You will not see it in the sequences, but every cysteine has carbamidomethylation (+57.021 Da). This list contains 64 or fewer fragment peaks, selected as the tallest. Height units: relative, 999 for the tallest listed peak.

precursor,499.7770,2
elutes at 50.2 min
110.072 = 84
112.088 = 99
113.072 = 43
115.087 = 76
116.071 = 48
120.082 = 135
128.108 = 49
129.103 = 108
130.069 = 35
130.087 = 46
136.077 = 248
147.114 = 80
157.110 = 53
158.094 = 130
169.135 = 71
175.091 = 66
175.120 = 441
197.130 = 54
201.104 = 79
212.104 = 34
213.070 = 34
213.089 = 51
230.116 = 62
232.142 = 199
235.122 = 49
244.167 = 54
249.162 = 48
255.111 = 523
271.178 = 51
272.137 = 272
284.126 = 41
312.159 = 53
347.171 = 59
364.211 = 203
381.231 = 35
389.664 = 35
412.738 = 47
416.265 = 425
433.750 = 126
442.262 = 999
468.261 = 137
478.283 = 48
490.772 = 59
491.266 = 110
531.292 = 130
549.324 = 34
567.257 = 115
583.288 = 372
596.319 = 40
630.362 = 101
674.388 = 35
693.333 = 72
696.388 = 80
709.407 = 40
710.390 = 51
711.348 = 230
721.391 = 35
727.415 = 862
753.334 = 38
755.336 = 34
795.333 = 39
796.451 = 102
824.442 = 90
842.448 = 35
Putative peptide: DRPVDQIR
Probability correct: 99%
Formula: C41H71N15O14
Backbone bonds with an ion: 7 of 7
Observed mass: 997.539 Da
Specificity: one end was not made by the enzyme
Order taken from the database: none
Explained peaks:
| m/z | ion |
|---|---|
| 112.088 | immonium R-NH3 |
| 157.110 | y1-H2O |
| 158.094 | y1-NH3 |
| 169.135 | int(PV-CO) |
| 175.120 | y1 |
| 197.130 | int(PV) |
| 255.111 | b2-NH3 |
| 271.178 | y2-NH3 |
| 272.137 | b2 |
| 312.159 | int(PVD) |
| 347.171 | b6-H2O++ |
| 364.211 | y6++ |
| 416.265 | y3 |
| 433.750 | y7-NH3++ |
| 442.262 | y7++ |
| 468.261 | b4 |
| 490.772 | p-H2O++ |
| 491.266 | p-NH3++ |
| 531.292 | y4 |
| 583.288 | b5 |
| 630.362 | y5 |
| 693.333 | b6-H2O |
| 709.407 | y6-H2O |
| 710.390 | y6-NH3 |
| 711.348 | b6 |
| 727.415 | y6 |

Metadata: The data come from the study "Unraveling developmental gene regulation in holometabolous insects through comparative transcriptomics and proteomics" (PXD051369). The sample under study is from Bombyx mori. Experimental condition: material: whole animal; time: egg, freshly laid (white); stage: egg. Digestion protease: trypsin. Spectra were acquired by HCD fragmentation; the instrument was Orbitrap Exploris 480.